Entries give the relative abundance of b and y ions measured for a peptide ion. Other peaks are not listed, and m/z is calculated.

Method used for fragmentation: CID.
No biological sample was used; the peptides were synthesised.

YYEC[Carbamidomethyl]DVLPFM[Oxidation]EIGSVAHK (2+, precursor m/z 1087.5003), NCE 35
355.209 20 y3
541.309 10 y5
567.784 30 y10^2
598.331 60 y6
616.207 30 b4
711.415 30 y7
731.234 50 b5
830.303 80 b6
840.457 20 y8
859.916 60 y15^2
924.437 70 y16^2
943.387 220 b7
987.493 20 y9
1005.969 10 y17^2
1014.448 30 b17^2
1040.439 10 b8
1134.561 20 y10
1187.508 20 b9
1231.614 999 y11
1334.543 20 b10
1344.698 230 y12
1443.766 70 y13
1463.586 20 b11
1558.793 40 y14
1576.670 30 b12

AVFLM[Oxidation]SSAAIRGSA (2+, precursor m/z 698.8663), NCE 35
234.108 20 y3
318.181 90 b3
366.704 10 y8^2
390.210 839 y4
431.265 60 b4
483.737 30 y10^2
503.294 280 y5
540.279 110 y11^2
574.331 300 y6
578.301 140 b5
582.316 340 b11^2
610.826 190 b12^2
613.814 320 y12^2
645.368 450 y7
654.342 999 b13^2
663.348 70 y13^2
665.333 130 b6
732.400 230 y8
752.365 90 b7
819.432 330 y9
823.402 150 b8
894.439 220 b9
966.467 260 y10
1007.523 589 b10
1079.551 100 y11
1163.624 160 b11
1220.646 10 b12
1226.620 50 y12

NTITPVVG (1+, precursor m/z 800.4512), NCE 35
329.182 40 b3
371.229 759 y4
430.230 160 b4
472.277 260 y5
527.282 20 b5
585.361 70 y6
626.351 310 b6
686.408 20 y7
725.419 999 b7

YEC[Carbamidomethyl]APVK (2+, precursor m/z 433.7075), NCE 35
147.113 30 y1
293.113 370 b2
343.234 70 y3
414.271 100 y4
453.144 50 b3
524.181 30 b4
574.302 999 y5
703.344 140 y6
720.302 60 b6

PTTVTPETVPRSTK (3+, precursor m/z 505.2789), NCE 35
199.108 118 b2
294.677 59 y5^2
300.155 20 b3
394.735 78 y7^2
399.224 39 b4
507.783 20 y9^2
558.306 470 y10^2
588.346 313 y5
607.841 274 y11^2
658.364 999 y12^2
687.415 39 y6
708.888 588 y13^2
726.367 39 b7
788.462 59 y7
827.415 39 b8
1014.558 59 y9

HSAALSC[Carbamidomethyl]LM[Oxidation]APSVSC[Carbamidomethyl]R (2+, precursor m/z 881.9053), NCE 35
296.135 19 b3
335.150 19 y2
367.172 135 b4
422.182 269 y3
462.207 77 y8^2
480.257 230 b5
518.749 38 y9^2
521.250 58 y4
567.289 96 b6
578.268 38 b11^2
598.765 19 y10^2
608.282 38 y5
621.784 58 b12^2
671.318 38 b13^2
705.335 999 y6
714.834 19 b14^2
727.319 135 b7
734.341 58 y13^2
769.860 19 y14^2
776.372 557 y7
794.849 211 b15^2
813.376 58 y15^2
840.403 845 b8
923.407 403 y8
987.439 288 b9
1036.491 154 y9
1058.476 634 b10
1155.529 38 b11
1196.522 346 y10
1242.561 96 b12
1283.554 864 y11
1341.629 211 b13
1396.638 230 y12
1428.661 58 b14
1467.675 211 y13
1538.712 346 y14
1588.692 96 b15
1625.744 135 y15

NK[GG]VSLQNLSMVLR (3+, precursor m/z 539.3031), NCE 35
175.119 50 y1
228.632 20 b3^2
259.660 20 y4^2
288.203 50 y2
303.176 10 y5^2
328.690 30 b5^2
357.188 210 b2
359.718 310 y6^2
387.271 170 y3
392.719 80 b6^2
416.739 60 y7^2
449.741 180 b7^2
456.257 150 b3
480.768 70 y8^2
506.283 929 b8^2
518.312 300 y4
543.289 50 b4
549.799 110 b9^2
580.826 90 y10^2
605.344 999 y5
615.319 30 b10^2
630.361 559 y11^2
656.373 100 b5
664.853 40 b11^2
718.428 90 y6
721.395 50 b12^2
751.430 70 y12^2
784.431 70 b6
832.471 130 y7
898.474 60 b7

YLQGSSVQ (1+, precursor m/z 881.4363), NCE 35
277.155 29 b2
405.213 116 b3
420.209 29 y4
462.235 72 b4
477.230 174 y5
549.267 203 b5
605.289 724 y6
636.299 246 b6
718.373 290 y7
735.367 999 b7

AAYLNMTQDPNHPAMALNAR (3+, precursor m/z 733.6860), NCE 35
306.145 80 b3
419.229 60 b4
422.229 10 y8^2
490.758 20 y9^2
533.272 40 b5
596.306 270 y11^2
653.820 180 y12^2
664.312 80 b6
675.361 20 y6
678.804 20 b12^2
717.849 140 y13^2
765.360 20 b7
768.373 719 y14^2
833.893 400 y15^2
843.451 50 y8
890.914 999 y16^2
893.419 60 b8
947.457 320 y17^2
1008.445 90 b9
1028.988 90 y18^2
1191.605 20 y11

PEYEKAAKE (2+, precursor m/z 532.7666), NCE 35
227.103 240 b2
276.155 60 y2
347.193 60 y3
359.674 30 b6^2
390.166 100 b3
418.230 100 y4
419.719 50 y7^2
459.240 999 b8^2
484.240 150 y8^2
519.209 240 b4
546.325 110 y5
647.304 100 b5
675.367 130 y6
718.341 100 b6
789.378 160 b7
838.430 509 y7
917.473 60 b8
967.473 80 y8

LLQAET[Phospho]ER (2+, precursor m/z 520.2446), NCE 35
175.119 100 y1
227.175 470 b2
304.162 220 y2
343.131 30 y5^2
355.234 360 b3
407.161 909 y6^2
426.271 749 b4
463.703 340 y7^2
485.176 280 y3
555.314 90 b5
614.218 320 y4
685.255 999 y5
736.328 30 b6
813.314 260 y6
865.370 60 b7
926.398 10 y7

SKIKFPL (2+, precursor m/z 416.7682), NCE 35
216.134 370 b2
229.155 320 y2
302.694 30 b5^2
329.218 160 b3
351.221 290 b6^2
373.252 150 y6^2
376.223 350 y3
457.313 120 b4
504.318 270 y4
604.382 180 b5
617.402 999 y5
701.434 20 b6